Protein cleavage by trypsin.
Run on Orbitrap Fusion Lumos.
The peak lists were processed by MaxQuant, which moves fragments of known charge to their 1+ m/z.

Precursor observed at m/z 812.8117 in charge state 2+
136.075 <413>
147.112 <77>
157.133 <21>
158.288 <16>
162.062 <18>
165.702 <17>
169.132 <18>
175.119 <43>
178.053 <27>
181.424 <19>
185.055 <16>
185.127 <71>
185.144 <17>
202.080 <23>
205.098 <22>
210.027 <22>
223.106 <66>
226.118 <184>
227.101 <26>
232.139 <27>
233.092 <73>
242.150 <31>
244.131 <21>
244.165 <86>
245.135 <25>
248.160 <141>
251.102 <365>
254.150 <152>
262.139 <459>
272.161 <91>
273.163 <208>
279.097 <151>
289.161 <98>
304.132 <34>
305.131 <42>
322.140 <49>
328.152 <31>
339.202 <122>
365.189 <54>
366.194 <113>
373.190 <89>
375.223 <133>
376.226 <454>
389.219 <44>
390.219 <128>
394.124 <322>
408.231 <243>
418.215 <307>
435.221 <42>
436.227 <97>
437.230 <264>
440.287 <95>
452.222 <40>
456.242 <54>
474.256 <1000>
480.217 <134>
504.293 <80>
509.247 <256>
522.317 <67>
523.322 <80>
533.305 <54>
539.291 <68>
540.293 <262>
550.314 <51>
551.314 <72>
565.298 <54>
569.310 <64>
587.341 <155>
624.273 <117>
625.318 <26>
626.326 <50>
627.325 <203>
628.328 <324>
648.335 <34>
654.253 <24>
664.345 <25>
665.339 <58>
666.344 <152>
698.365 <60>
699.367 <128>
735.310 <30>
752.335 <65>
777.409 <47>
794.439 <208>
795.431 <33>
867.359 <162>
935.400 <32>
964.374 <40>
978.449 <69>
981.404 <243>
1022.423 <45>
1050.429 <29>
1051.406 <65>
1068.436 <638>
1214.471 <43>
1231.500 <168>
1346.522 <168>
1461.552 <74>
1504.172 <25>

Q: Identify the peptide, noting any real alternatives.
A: YDDYSNS[Formyl]QDGYGGR [0.90]

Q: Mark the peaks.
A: 175.119 [y1], 232.139 [y2], 289.161 [y3], 452.222 [y4], 509.247 [y5], 624.273 [y6], 752.335 [y7], 867.359 [y8], 981.404 [y9], 1068.436 [y10], 1231.500 [y11], 1346.522 [y12], 1461.552 [y13], 279.097 [b2], 394.124 [b3], 735.310 [y7-NH3], 964.374 [y9-NH3], 1050.429 [y10-H2O], 1051.406 [y10-NH3], 1214.471 [y11-NH3], 251.102 [a2], 136.075 [imm Y]

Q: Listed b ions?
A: b2 and b3.